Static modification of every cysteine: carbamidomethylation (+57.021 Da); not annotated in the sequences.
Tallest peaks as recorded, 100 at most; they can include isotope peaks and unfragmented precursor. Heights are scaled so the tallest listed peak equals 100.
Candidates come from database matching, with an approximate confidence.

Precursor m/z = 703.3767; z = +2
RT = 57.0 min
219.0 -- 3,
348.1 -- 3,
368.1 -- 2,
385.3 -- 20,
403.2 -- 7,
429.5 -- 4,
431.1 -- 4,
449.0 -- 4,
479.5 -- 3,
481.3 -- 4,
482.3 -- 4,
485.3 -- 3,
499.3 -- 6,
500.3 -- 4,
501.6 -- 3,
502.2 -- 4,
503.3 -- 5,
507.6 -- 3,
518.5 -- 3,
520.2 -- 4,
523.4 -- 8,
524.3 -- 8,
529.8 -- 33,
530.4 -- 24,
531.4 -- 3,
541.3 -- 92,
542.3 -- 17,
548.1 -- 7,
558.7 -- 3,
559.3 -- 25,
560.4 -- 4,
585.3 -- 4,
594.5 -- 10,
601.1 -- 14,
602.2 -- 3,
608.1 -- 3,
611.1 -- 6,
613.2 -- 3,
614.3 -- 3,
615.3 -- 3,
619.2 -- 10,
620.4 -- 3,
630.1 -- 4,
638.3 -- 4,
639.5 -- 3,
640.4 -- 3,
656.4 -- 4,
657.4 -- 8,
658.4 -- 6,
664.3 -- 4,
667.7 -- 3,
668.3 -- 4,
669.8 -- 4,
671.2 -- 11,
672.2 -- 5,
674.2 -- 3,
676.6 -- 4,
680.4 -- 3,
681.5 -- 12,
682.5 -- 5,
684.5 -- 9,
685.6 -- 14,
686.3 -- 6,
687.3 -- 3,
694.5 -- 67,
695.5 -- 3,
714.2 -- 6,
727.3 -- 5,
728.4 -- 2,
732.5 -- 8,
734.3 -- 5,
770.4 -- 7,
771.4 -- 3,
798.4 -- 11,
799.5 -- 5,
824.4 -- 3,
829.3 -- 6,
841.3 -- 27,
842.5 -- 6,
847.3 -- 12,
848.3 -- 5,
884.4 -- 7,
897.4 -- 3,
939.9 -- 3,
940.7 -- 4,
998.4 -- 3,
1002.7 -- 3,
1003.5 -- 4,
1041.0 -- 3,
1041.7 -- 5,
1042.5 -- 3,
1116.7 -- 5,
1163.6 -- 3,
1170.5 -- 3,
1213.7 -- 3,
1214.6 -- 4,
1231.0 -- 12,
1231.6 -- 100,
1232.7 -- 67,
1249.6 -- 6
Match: AFETVAIDRLDR [0.50] or AFETVALDRLDR [0.50]
Identified fragments for the first candidate:
b11 1231.6
y4-H2O 541.3
precursor-H2O++ 694.5
b11 isotope 1232.7
y9++ 529.8
y4 559.3
y6-H2O++ or y3-H2O 385.3
b6-H2O 601.1
b8 847.3
b6 619.2
y10++ 594.5
y5-NH3 657.4
b7 732.5
y6-NH3 770.4
y3 403.2
b8-H2O 829.3
b8 isotope 848.3
b4-H2O 431.1
y4 isotope 560.4
b9 1003.5
b11-NH3 1214.6
a5 520.2
b6-H2O isotope 602.2
b3 348.1
y10-NH3 1170.5
b6 isotope 620.4
y6-NH3 isotope 771.4
y5 674.2
b2 219.0

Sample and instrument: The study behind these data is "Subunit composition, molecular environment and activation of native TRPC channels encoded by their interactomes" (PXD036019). Species listed for the study: Mus musculus and Rattus norvegicus. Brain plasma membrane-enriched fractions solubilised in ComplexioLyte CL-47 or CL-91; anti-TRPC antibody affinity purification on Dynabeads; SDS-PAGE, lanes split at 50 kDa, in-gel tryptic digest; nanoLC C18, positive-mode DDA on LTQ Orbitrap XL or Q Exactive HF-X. Experimental condition: material: brain plasma membrane-enriched fraction; extract: solubilised in ComplexioLyte CL-91. The digesting enzyme was trypsin. MS2 resolution: low (0.5 m/z tolerance).